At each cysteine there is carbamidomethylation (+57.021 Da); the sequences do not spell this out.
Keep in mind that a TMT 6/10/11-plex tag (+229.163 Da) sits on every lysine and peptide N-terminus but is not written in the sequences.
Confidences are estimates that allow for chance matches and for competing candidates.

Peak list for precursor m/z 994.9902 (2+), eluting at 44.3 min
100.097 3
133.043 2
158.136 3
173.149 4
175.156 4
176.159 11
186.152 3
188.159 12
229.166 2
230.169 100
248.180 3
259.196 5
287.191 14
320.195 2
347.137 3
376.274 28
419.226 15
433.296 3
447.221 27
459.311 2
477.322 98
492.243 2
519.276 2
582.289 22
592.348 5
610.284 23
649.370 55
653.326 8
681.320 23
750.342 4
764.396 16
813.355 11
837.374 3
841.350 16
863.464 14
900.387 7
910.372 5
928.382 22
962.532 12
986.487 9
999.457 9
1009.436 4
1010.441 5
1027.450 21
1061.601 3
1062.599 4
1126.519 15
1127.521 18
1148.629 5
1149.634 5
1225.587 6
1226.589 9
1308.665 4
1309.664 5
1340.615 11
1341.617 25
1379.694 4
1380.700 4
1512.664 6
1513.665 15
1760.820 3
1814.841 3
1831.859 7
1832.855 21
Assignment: GCYACSVVVDGDTK
Est. probability: 99%
Formula: C78[13C]8H139N19[15N]2O28S2 | Monoisotopic mass: 1987.9749 Da | Error: -4.5 ppm | Protein match: Phosphatidylinositol 3-kinase regulatory subunit beta (Pik3r2, O08908) | Order taken from the database: none
Peak annotations: imm C(cam) (133.043) | whole tag (230.169) | a_1 (259.196) | b_1 (287.191) | internal CSV (347.137) | y_1 (376.274) | a_2 (419.226) | b_2 (447.221) | y_2-H2O (459.311) | y_2 (477.322) | a_3 (582.289) | y_3 (592.348) | b_3 (610.284) | y_4 (649.370) | a_4 (653.326) | b_4 (681.320) | y_5 (764.396) | a_5 (813.355) | b_5 (841.350) | y_6 (863.464) | a_6 (900.387) | b_6-H2O (910.372) | b_6 (928.382) | y_7 (962.532) | prec-NH3++ (986.487) | a_7 (999.457) | b_7-H2O (1009.436) | b_7-H2O isotope (1010.441) | b_7 (1027.450) | y_8 (1061.601) | y_8 isotope (1062.599) | b_8 (1126.519) | b_8 isotope (1127.521) | y_9 (1148.629) | y_9 isotope (1149.634) | b_9 (1225.587) | y_10 (1308.665) | y_10 isotope (1309.664) | b_10 (1340.615) | y_11 (1379.694) | y_11 isotope (1380.700) | b_12 (1512.664)

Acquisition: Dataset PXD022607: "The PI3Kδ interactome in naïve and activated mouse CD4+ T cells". Sample source (organism): Mus musculus. Recorded for this sample: material: CD4+ T cell blasts; extract: streptavidin affinity purification; mixed: p110δ-AviTag vs control pull-down, unstimulated vs TCR-stimulated. Proteolytic enzyme: trypsin. Spectra were acquired by HCD fragmentation; the instrument was Q Exactive Plus.